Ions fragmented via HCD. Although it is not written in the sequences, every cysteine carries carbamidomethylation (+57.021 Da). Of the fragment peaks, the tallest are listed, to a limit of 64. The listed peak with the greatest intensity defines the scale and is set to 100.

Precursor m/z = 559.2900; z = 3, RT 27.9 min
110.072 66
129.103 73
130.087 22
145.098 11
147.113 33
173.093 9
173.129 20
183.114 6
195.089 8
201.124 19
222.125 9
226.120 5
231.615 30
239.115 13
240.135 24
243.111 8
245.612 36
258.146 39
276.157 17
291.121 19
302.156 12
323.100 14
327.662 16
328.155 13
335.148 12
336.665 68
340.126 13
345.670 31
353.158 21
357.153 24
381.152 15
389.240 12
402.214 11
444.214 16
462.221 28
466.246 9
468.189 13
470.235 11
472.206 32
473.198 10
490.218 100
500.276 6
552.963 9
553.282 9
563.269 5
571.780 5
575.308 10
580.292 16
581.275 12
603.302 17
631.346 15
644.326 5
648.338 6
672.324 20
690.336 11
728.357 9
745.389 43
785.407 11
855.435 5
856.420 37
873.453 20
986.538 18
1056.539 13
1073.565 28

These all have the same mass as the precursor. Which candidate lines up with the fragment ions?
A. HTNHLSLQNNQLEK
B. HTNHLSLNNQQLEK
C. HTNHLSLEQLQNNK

Option A: HTNHLSLQNNQLEK. b and y ions that find a matching peak: 20 for A, 17 for B and 13 for C.

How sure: secure
Annotated peaks: y1 (147.113), y2 (276.157), y3 (389.240), y5 (631.346), y6 (745.389), y7 (873.453), y8 (986.538), y9 (1073.565), b2 (239.115), b3 (353.158), b4 (490.218), b4++ (245.612), b5 (603.302), b5++ (302.156), b6 (690.336), b6++ (345.670), b7++ (402.214), b8++ (466.246), b10++ (580.292), b11++ (644.326), y1-H2O (129.103), y1-NH3 (130.087), y2-H2O (258.146), y4-NH3 (500.276), y6-NH3 (728.357), y7-H2O (855.435), y7-NH3 (856.420), y9-NH3 (1056.539), b3-H2O (335.148), b4-H2O (472.206), b4-NH3 (473.198), b6-H2O (672.324), b6-H2O++ (336.665), b7-H2O (785.407), b10-NH3++ (571.780), a4 (462.221), a5 (575.308), prec-H2O+++ (553.282), int. LS-CO (173.129), int. LS-H2O (183.114), int. LS (201.124), int. QN (243.111), int. QNN (357.153), imm H (110.072)